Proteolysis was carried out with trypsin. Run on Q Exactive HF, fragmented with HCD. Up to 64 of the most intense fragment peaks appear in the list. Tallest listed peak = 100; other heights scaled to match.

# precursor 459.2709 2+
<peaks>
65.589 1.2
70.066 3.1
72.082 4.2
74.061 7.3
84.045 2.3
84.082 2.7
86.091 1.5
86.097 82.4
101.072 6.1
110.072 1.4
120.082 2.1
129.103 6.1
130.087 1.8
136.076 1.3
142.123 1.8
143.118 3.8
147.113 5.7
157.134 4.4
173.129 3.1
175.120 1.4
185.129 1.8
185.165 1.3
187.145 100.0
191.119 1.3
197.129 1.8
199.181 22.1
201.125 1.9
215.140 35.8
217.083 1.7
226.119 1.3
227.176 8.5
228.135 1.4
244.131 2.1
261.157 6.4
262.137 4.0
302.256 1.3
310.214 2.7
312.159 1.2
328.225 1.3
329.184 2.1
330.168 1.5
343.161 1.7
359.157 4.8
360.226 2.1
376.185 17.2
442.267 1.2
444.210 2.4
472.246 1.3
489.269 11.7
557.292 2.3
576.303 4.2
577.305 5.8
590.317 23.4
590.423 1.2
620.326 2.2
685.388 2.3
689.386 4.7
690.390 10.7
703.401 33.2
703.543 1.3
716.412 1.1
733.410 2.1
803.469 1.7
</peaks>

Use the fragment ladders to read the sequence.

The 2+ precursor ion, m/z 459.2709, has neutral mass 916.527 Da.

y series, reading in from the C-terminus, initial value water plus a proton (19.018):
y1 147.113: +128.095 = K
y2 261.157: +114.044 = N
y3 376.185: +115.028 = D
y4 489.269: +113.084 = L/I
y5 590.317: +101.048 = T
y6 703.401: +113.084 = L/I
Last y -> MH+ (whole peptide): 214.13 = possibly L/I + T

Reading the b ions from the N-terminus, with a proton (1.007) as the start:
b2 215.140: +214.133 = possibly L/I + T
b3 328.225: +113.085 = L/I

Putting the steps together: [gap 214.133]LTLDNK. This is not a full sequence. Each L may be isoleucine.

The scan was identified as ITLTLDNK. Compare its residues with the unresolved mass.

- IT: calculated 214.132, observed 214.133
The peptide's calculated mass is 916.523 Da.

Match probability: 99%
Annotated peaks: a2 = 187.145, immonium L/I = 86.097, b2 = 215.140, y6 = 703.401, y5 = 590.317, y3 = 376.185, y4 = 489.269, immonium T = 74.061, y2 = 261.157, y1-H2O = 129.103, y1 = 147.113, y3-NH3 = 359.157, immonium K-NH3 = 84.082, b3-H2O = 310.214, int. TLDN = 444.210, y6-H2O = 685.388, y2-NH3 = 244.131, b2-H2O = 197.129, y1-NH3 = 130.087, int. LDN = 343.161, int. TLD = 330.168, y4-NH3 = 472.246, b3 = 328.225, int. TLD-H2O = 312.159